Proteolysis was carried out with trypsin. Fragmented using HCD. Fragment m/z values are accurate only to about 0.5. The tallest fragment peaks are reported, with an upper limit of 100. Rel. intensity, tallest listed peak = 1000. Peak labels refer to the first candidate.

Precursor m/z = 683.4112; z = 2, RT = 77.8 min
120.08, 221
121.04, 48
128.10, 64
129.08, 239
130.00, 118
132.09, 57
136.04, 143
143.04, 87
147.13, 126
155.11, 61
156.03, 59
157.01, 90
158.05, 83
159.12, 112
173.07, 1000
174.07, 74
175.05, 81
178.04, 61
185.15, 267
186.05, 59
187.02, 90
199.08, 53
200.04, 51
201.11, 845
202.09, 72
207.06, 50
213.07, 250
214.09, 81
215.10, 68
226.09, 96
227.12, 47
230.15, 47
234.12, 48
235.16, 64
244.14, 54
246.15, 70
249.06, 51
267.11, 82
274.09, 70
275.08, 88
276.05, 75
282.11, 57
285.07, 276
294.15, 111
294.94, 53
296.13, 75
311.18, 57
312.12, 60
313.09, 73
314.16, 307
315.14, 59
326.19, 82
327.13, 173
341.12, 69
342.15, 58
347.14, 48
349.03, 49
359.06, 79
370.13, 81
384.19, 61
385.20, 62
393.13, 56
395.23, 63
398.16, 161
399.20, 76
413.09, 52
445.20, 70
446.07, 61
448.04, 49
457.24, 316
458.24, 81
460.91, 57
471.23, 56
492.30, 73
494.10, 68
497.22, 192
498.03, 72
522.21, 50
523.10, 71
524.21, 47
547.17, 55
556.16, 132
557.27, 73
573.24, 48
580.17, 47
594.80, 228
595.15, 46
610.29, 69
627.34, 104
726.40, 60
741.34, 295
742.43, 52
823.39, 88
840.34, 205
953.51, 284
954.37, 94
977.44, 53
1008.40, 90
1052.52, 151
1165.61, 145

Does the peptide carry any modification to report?
None to report.

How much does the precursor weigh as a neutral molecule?
By the relation M = (m/z − 1.00728) × 2, M is 1364.808 Da.

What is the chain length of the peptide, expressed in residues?
12 residues in total.

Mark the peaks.
imm(F) (120.08); y1-18 (129.08); imm(Y) (136.04); y1 (147.13); a2 (173.07); b2 (201.11); y2 (294.15); b3-18 (296.13); b3 (314.16); a4 (385.20); b4-18 (395.23); y3 (457.24); y3 isotope (458.24); y4 (556.16); y5-17 (610.29); y5 (627.34); y6 (741.34); y6 isotope (742.43); y7-17 (823.39); y7 (840.34); y8 (953.51); y8 isotope (954.37); y9 (1052.52); y10 (1165.61)

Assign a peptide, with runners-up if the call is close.
TVLVLVNAVYFK
Assignment confidence: high, 99%
Other candidates: none

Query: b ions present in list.
b2 and b3.

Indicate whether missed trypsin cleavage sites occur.
No site was missed.